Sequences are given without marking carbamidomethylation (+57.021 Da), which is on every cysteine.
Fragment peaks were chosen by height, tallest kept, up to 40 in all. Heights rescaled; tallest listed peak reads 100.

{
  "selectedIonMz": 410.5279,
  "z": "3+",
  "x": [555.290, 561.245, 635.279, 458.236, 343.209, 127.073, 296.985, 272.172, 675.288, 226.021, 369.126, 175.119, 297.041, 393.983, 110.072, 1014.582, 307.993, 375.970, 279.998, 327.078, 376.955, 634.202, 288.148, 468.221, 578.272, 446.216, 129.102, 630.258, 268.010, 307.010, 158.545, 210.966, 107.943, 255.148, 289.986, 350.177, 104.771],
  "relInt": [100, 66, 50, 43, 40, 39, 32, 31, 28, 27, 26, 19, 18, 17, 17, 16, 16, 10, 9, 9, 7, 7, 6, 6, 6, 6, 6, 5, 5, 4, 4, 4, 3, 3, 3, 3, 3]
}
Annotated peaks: 175.12 (y1); 272.17 (y2); 343.21 (y3); 458.24 (y4); 555.29 (y5); 288.15 (b2); 446.22 (b4); 561.25 (b5); 675.29 (b6); 255.15 (y2-NH3)
Best match: RMTGDNPDAPR
Reliability: 0.99
Theoretical neutral mass: 1228.5619 Da
Precursor mass error: +0.0 ppm
Matched intensity: 49%
Source protein: Protein YdcF (ydcF, P34209)
Species: Escherichia coli
Precursor neutral mass: 1228.562 Da
Stretches of unproven order: R1-M2, T3-G4

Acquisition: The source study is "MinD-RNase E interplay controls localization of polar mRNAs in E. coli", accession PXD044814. The specimen is from Escherichia coli. Conditions of this sample: strain: chi1488 (minicell-producing); material: minicells (cell poles); extract: anti-GFP pull-down of MS2-GFP-bound RNA, on-bead tryptic digest. Cleaved with trypsin. Data were collected on Q Exactive Plus. Where isotope peaks gave a fragment's charge, it was converted to its singly charged m/z.